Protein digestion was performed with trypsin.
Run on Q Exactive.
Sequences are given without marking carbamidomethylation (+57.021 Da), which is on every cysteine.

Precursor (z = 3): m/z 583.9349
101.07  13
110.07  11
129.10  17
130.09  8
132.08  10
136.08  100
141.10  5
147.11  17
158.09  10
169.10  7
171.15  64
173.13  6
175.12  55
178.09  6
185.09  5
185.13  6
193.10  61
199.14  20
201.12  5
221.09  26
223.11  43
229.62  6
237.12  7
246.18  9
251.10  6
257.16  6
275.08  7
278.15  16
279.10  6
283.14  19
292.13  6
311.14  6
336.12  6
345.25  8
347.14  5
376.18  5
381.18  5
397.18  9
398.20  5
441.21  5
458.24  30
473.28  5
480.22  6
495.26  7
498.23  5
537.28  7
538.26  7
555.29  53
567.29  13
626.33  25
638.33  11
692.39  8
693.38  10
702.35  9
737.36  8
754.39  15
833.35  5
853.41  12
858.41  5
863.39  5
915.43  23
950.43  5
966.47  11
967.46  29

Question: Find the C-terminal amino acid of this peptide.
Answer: Arginine (R)

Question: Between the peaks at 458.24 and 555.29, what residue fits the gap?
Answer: Observed difference: 97.05. Matching residue: proline (P). Residue mass: 97.05.

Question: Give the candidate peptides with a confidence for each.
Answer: {"GYDPGQNTYQAPPADR": "confident"}

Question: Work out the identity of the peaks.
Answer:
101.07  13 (Q immonium)
110.07  11 (?)
129.10  17 (?)
130.09  8 (?)
132.08  10 (?)
136.08  100 (Y immonium)
141.10  5 (int AP-CO)
147.11  17 (?)
158.09  10 (y1-NH3+)
169.10  7 (int AP)
171.15  64 (?)
173.13  6 (?)
175.12  55 (y1+)
178.09  6 (?)
185.09  5 (?)
185.13  6 (?)
193.10  61 (a2+)
199.14  20 (?)
201.12  5 (?)
221.09  26 (b2+)
223.11  43 (?)
229.62  6 (y4++)
237.12  7 (?)
246.18  9 (?)
251.10  6 (int YD-CO)
257.16  6 (?)
275.08  7 (?)
278.15  16 (y5++)
279.10  6 (int YD)
283.14  19 (int PGQ)
292.13  6 (int YQ)
311.14  6 (?)
336.12  6 (b3+)
345.25  8 (?)
347.14  5 (?)
376.18  5 (?)
381.18  5 (int PPAD)
397.18  9 (int PGQN)
398.20  5 (?)
441.21  5 (y4-NH3+)
458.24  30 (y4+)
473.28  5 (?)
480.22  6 (?)
495.26  7 (?)
498.23  5 (int PGQNT)
537.28  7 (y5-H2O+)
538.26  7 (y5-NH3+)
555.29  53 (y5+)
567.29  13 (?)
626.33  25 (y6+)
638.33  11 (?)
692.39  8 (?)
693.38  10 (?)
702.35  9 (?)
737.36  8 (y7-NH3+)
754.39  15 (y7+)
833.35  5 (b8+)
853.41  12 (?)
858.41  5 (?)
863.39  5 (?)
915.43  23 (?)
950.43  5 (?)
966.47  11 (?)
967.46  29 (?)

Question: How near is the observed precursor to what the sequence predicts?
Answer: The theoretical value, m/z 583.9324, yields a relative error of +4.2 ppm.

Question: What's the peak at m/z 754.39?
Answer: At m/z 754.39 the ion is y7+, which denotes the last 7 residues (QAPPADR), charge 1+.

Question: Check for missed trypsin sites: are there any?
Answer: None present.

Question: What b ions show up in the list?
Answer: b2, b3 and b8.